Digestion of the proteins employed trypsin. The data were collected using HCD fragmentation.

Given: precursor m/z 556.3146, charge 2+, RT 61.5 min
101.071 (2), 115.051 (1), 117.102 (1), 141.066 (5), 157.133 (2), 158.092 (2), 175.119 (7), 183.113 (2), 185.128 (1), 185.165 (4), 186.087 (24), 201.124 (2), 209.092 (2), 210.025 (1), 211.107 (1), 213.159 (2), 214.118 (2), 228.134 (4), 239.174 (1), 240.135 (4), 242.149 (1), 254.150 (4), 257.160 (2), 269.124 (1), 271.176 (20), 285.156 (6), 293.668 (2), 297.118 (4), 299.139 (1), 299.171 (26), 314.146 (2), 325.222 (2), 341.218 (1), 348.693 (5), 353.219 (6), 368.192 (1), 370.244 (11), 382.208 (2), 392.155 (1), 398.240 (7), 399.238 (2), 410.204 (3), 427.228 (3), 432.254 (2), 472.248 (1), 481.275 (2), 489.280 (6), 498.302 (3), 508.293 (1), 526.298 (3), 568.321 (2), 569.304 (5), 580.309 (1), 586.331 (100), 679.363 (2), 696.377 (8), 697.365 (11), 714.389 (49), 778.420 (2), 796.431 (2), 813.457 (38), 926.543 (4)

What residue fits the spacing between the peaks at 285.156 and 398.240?
A residue mass of 113.084, that of leucine or isoleucine (L/I), matches the observed gap of 113.084.

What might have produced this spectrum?
GGGLIQPGGSLR (high)

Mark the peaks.
y6 = 586.331, y7 = 714.389, y2-17 = 271.176, y7-17 = 697.365, a5 = 370.244, y7-18 = 696.377, b5 = 398.240, y1 = 175.119, b4 = 285.156, y5 = 489.280, y7-18(2+) = 348.693, y6-17 = 569.304, int(GGL) = 228.134, b6 = 526.298, a6 = 498.302, y6(2+) = 293.668, Imm-Q = 101.071, int(SL-18) = 183.113, y4 = 432.254, y1-17 = 158.092, a4 = 257.160, int(SL) = 201.124, y6-18 = 568.321, int(GGLI) = 341.218, b2 = 115.051, y5-17 = 472.248, b6-18 = 508.293, int(IQ) = 242.149

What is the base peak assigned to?
The signal at m/z 586.331 is annotated y6: the last 6 residues (PGGSLR), charge 1+.